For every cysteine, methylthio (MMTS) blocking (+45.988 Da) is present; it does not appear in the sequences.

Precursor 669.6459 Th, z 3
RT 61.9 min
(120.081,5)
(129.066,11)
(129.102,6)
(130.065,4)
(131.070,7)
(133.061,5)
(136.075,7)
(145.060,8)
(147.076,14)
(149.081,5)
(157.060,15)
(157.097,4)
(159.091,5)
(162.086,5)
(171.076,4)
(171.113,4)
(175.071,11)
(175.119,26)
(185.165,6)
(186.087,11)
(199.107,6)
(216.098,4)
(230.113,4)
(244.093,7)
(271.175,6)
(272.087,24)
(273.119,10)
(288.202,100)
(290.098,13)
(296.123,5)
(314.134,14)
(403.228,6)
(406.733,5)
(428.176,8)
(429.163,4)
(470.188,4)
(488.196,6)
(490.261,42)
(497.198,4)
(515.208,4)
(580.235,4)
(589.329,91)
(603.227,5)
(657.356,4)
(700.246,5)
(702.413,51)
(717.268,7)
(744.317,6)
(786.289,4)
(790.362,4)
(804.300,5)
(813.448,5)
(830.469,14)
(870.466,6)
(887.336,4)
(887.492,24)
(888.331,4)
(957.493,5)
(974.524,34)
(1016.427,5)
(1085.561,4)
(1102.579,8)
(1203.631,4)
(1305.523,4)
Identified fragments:
m/z 145.060: int. SG
m/z 147.076: a2
m/z 157.060: b2-H2O
m/z 171.113: int. PT-CO
m/z 175.071: b2
m/z 175.119: y1
m/z 186.087: int. GQ
m/z 199.107: int. PT
m/z 216.098: int. QS
m/z 230.113: int. TQ
m/z 271.175: y2-NH3
m/z 272.087: b3-H2O
m/z 273.119: int. QSG
m/z 288.202: y2
m/z 290.098: b3
m/z 296.123: int. DPT-H2O
m/z 314.134: int. DPT
m/z 403.228: y3
m/z 406.733: y7-H2O^2
m/z 428.176: int. PTDN
m/z 429.163: int. DPTD
m/z 470.188: b5-H2O
m/z 488.196: b5
m/z 490.261: y4
m/z 515.208: int. PTDNS
m/z 589.329: y5
m/z 603.227: b6
m/z 700.246: b7-NH3
m/z 702.413: y6
m/z 717.268: b7
m/z 786.289: b8-H2O
m/z 804.300: b8
m/z 813.448: y7-NH3
m/z 830.469: y7
m/z 870.466: y8-NH3
m/z 887.336: b9-H2O
m/z 887.492: y8
m/z 957.493: y9-NH3
m/z 974.524: y9
m/z 1085.561: y10-NH3
m/z 1102.579: y10
m/z 1203.631: y11
m/z 1305.523: b13
Top hit: SSDPTDNSTQSGQIVSDIR (99%)
Chemical formula: C79H131N25O36 | Calculated monoisotopic mass: 2005.9189 Da | Mass error: -1.5 ppm | Cleavages seen: 16 of 18 | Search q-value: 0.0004 | From protein: Tr-type G domain-containing protein (AXG93_1040s1360, A0A176VGF7) | Protein positions: 806-824 | Organism: Marchantia polymorpha | Termini: one end was not made by the enzyme | Residues whose order the peaks leave open: P4-T5

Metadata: The sample analysed here came from Marchantia polymorpha. The proteins underwent trypsin digestion. Acquisition details: instrument Orbitrap Exploris 480, fragmentation HCD.